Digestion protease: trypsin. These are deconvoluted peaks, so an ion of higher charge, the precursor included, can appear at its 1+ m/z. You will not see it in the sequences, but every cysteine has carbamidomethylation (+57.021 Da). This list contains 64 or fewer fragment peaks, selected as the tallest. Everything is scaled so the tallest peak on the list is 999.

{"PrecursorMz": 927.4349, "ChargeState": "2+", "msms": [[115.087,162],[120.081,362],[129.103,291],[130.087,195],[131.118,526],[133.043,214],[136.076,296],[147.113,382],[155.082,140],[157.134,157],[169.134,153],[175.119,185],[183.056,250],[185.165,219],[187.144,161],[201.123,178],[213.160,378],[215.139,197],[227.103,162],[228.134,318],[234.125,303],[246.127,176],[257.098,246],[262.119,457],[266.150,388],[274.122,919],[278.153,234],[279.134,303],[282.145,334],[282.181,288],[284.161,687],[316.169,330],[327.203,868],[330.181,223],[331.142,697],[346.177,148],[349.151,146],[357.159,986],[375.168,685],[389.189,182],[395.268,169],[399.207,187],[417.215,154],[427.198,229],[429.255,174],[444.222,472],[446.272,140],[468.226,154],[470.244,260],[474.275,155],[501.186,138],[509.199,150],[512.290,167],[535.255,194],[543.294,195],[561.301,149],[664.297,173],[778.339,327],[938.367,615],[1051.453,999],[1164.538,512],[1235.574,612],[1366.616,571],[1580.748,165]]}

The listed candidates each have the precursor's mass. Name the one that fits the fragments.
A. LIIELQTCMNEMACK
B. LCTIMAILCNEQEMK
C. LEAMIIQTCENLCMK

Best fit: B

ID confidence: 0.99
Peak identities: y_1-18 at 129.103, y_1-17 at 130.087, Imm-C(cam) at 133.043, y_1 at 147.113, a_2 at 246.127, b_2 at 274.122, y_2 at 278.153, int IMA at 316.169, int TIM at 346.177, b_3-18 at 357.159, b_3 at 375.168, y_3-18 at 389.189, int TIMA at 417.215, int IMAI at 429.255, b_4-18 at 470.244, y_4 at 535.255, y_5 at 664.297, y_6 at 778.339, y_7 at 938.367, y_8 at 1051.453, y_9 at 1164.538, y_10 at 1235.574, y_11 at 1366.616, y_13 at 1580.748